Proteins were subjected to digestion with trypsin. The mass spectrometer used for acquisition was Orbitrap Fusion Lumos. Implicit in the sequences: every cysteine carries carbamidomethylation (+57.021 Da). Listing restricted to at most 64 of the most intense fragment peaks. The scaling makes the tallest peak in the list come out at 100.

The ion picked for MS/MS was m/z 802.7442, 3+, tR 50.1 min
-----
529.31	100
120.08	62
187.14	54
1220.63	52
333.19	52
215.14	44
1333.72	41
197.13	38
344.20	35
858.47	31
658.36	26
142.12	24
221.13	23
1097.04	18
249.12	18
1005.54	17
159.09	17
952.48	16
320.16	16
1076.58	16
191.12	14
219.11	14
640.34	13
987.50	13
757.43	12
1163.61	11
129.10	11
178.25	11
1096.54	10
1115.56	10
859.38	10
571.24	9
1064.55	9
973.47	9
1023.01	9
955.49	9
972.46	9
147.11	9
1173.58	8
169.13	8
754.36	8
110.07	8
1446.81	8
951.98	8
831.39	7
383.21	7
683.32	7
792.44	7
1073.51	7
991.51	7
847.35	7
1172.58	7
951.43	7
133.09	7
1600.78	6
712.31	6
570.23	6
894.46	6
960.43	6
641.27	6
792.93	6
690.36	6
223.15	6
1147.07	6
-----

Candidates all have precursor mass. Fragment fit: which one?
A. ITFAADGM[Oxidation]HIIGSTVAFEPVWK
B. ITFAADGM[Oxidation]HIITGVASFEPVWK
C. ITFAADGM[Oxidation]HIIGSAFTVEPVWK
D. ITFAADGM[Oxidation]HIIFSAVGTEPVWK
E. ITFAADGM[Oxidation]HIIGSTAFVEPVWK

C, ITFAADGM[Oxidation]HIIGSAFTVEPVWK.

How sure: 0.99
Fragment annotation:
110.07  imm(H)
120.08  imm(F)
129.10  y1-H2O
147.11  y1
159.09  imm(W)
187.14  a2
191.12  int FA-CO
197.13  b2-H2O
215.14  b2
219.11  int FA
221.13  int TF-CO
249.12  int TF
320.16  int TFA
333.19  y2
344.20  b3-H2O
383.21  int PVW
529.31  y4
640.34  y5-H2O
658.36  y5
757.43  y6
792.44  y14 2+
858.47  y7
894.46  y16 2+
951.98  y17 2+
952.48  y17 2+ 13C
955.49  y18-CH4SO 2+
960.43  b9
987.50  y18 2+
1005.54  y8
1023.01  y19 2+
1064.55  y20-CH4SO 2+
1073.51  b10
1076.58  y9
1096.54  y20 2+
1097.04  y20 2+ 13C
1147.07  y21 2+
1163.61  y10
1220.63  y11
1333.72  y12
1446.81  y13